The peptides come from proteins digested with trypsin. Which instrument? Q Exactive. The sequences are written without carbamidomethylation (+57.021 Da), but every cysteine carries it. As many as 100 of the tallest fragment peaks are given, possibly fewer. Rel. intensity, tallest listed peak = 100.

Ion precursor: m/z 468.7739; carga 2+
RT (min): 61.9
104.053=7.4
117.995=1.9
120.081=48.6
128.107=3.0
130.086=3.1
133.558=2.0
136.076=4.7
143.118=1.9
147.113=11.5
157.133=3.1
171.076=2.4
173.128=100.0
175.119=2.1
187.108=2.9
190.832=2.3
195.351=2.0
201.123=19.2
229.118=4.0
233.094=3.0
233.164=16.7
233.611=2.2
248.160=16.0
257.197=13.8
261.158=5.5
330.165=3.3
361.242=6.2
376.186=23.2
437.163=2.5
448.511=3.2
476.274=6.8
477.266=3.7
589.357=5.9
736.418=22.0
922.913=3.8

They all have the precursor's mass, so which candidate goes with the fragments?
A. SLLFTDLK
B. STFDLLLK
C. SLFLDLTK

SLFLDLTK, labeled C.

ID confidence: near certain
Peaks accounted for:
120.081: imm. F
130.086: y(1)-NH3
147.113: y(1)
173.128: a(2)
201.123: b(2)
229.118: internal LD
233.164: internal LF-CO
248.160: y(2)
261.158: internal LF
330.165: internal DLT
361.242: y(3)
376.186: internal FLD
476.274: y(4)
589.357: y(5)
736.418: y(6)